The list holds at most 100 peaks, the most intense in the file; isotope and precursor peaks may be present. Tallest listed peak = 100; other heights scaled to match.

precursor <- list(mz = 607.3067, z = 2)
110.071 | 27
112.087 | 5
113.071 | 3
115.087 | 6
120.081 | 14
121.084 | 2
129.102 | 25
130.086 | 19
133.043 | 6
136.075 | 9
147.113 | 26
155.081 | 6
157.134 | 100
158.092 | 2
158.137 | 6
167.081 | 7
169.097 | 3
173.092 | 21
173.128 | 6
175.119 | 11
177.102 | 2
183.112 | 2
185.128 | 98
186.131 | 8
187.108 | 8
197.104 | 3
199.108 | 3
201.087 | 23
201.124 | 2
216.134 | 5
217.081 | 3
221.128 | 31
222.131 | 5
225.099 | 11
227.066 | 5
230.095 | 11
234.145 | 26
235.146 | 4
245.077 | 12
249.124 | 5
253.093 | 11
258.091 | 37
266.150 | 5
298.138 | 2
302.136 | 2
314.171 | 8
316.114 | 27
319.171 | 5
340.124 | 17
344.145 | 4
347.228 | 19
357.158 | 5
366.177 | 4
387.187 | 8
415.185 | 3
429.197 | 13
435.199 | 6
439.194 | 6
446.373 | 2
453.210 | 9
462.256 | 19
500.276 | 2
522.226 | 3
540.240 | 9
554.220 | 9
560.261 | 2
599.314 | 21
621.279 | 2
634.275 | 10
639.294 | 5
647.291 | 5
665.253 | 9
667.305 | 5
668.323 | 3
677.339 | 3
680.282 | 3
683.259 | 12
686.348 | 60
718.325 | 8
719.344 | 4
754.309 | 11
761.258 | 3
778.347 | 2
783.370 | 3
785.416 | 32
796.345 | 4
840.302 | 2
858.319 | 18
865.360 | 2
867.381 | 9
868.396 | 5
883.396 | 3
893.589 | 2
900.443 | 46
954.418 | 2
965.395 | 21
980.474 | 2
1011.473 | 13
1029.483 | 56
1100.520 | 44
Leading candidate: IAEDVSHDLSK (confidence 99%)
Mods: none
Theoretical neutral mass: 1212.5986 Da
Backbone bonds with an ion: 10 of 10
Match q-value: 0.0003
Protein: Band 7 protein (SEA0026, Q54705)
Protein positions: 188-198
Species: Synechococcus elongatus
Measured neutral mass: 1212.599 Da
Order not fixed by the main ion series: none
Peaks accounted for: 110.071 -> H immonium; 129.102 -> y1-H2O; 130.086 -> y1-NH3; 147.113 -> y1; 157.134 -> a2; 158.137 -> a2 M+1; 169.097 -> internal VS-H2O; 173.092 -> internal AE-CO; 173.128 -> internal LS-CO; 183.112 -> internal LS-H2O; 185.128 -> b2; 186.131 -> b2 M+1; 187.108 -> internal VS; 197.104 -> internal SH-CO; 201.087 -> internal AE; 201.124 -> internal LS; 216.134 -> y2-H2O; 217.081 -> internal ED-CO; 225.099 -> internal SH; 227.066 -> internal ED-H2O; 234.145 -> y2; 235.146 -> y2 M+1; 245.077 -> internal ED; 253.093 -> internal HD; 302.136 -> internal DVS; 314.171 -> b3; 316.114 -> internal AED; 340.124 -> internal SHD; 344.145 -> internal EDV; 347.228 -> y3; 366.177 -> internal HDL; 415.185 -> internal AEDV; 429.197 -> b4; 439.194 -> internal DVSH; 453.210 -> internal SHDL; 462.256 -> y4; 599.314 -> y5; 686.348 -> y6; 785.416 -> y7; 867.381 -> b8; 900.443 -> y8; 980.474 -> b9; 1011.473 -> y9-H2O; 1029.483 -> y9; 1100.520 -> y10

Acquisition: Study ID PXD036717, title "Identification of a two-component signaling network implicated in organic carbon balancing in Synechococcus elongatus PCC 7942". The sample comes from Synechococcus elongatus PCC 7942 = FACHB-805. Conditions of this sample: strain: PCC 7942; material: cells; genotype: sucrose export strain (CscB-SPS); extract: streptavidin-enriched biotinylated proteins; comparison: RpaA-APEX2 bait versus parent strain without fusion. Proteolysis: trypsin. Acquisition was done on Q Exactive. Charge deconvolution was applied to those fragments whose charge was readable.